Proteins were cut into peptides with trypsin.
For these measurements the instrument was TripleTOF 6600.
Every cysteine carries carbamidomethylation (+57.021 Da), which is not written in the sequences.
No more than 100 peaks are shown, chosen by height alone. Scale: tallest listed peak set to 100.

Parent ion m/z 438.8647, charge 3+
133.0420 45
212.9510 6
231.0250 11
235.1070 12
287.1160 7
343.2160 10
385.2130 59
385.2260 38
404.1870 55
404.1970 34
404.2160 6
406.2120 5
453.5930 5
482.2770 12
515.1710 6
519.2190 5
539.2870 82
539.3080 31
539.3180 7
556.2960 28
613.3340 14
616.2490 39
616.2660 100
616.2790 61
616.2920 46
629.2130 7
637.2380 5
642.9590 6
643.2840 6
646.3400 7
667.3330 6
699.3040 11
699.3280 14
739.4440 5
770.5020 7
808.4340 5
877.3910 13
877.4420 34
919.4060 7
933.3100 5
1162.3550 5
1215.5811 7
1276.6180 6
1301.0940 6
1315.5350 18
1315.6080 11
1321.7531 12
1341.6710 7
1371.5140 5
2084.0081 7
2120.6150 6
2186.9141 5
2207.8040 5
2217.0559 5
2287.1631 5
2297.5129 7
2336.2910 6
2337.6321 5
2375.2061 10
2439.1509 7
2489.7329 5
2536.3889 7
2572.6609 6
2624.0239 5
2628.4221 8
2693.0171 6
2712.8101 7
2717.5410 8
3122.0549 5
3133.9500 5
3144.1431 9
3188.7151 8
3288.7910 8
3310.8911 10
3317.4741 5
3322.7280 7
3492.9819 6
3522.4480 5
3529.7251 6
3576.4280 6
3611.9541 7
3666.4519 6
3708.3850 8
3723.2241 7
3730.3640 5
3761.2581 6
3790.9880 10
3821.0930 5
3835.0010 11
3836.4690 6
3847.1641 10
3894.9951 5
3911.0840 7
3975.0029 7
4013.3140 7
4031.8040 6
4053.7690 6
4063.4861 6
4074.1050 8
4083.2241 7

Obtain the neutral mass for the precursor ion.
That works out to 1313.572 Da: (m/z − 1.00728) × 3.

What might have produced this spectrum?
1) RVEPGCPDPCK [very high]

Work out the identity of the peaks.
133.0420 [immonium C(cam)] | 385.2130 [b3] | 404.1970 [y3] | 482.2770 [b4] | 519.2190 [y4] | 539.2870 [b5] | 616.2790 [y5] | 699.3280 [b6]

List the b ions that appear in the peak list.
b3, b4, b5 and b6.

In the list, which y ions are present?
y3, y4 and y5.

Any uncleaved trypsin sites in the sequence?
n = 1; after R1.